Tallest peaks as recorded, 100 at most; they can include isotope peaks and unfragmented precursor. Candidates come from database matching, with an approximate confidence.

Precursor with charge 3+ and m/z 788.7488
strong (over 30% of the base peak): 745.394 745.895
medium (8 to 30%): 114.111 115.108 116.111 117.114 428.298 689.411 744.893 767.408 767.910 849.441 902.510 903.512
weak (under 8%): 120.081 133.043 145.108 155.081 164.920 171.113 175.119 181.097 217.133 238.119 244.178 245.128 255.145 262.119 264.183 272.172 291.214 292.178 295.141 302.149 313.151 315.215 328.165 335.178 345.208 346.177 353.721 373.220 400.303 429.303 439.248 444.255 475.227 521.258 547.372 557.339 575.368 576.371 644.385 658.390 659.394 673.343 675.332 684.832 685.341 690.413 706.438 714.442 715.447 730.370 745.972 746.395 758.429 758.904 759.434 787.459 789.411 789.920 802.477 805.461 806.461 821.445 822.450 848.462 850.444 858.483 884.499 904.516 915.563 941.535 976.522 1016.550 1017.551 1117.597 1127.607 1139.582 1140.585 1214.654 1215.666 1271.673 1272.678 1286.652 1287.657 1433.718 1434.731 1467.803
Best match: (itraq4)-VALFNC(cam)PFGPTNPFTLATPR
Confidence in the match: confident, 99%
Runners-up: none close
PTMs: an iTRAQ 4-plex tag on the N-terminus and carbamidomethylation on C6 | Formula: C107[13C]3H166N27[15N]O28S | Precursor error: +1.2 ppm | From protein: Chaperonin containing TCP1 subunit 8-like 1 (Cct8l1, Q80YT3) | Protein positions: 250-269 | Organism: Mus musculus
Identified fragments:
reporter	114.111
reporter	115.108
reporter	116.111
reporter	117.114
immonium F	120.081
immonium C(cam)	133.043
intact tag	145.108
y1	175.119
b1	244.178
y2-NH3	255.145
y2	272.172
internal PTN-H2O	295.141
internal PFG	302.149
internal PTN	313.151
b2	315.215
internal PFT-H2O	328.165
internal PFT	346.177
y3	373.220
a3	400.303
b3	428.298
b3 M+1	429.303
y4	444.255
a4	547.372
y5	557.339
b4	575.368
b4 M+1	576.371
y6	658.390
y6 M+1	659.394
b5	689.411
b5 M+1	690.413
y7	805.461
y7 M+1	806.461
a6	821.445
a6 M+1	822.450
b6	849.441
b6 M+1	850.444
y8-H2O	884.499
y8	902.510
y8 M+1	903.512
y8 M+2	904.516
y9	1016.550
y9 M+1	1017.551
y10	1117.597
y11	1214.654
y11 M+1	1215.666
y12	1271.673
y12 M+1	1272.678

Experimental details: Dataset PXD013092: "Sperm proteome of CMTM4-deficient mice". Sample from Mus musculus. Conditions of this sample: material: sperm; itraq mix: Cmtm4 knockout and wild type. Digest: trypsin. The experiment used Q Exactive as its mass spectrometer.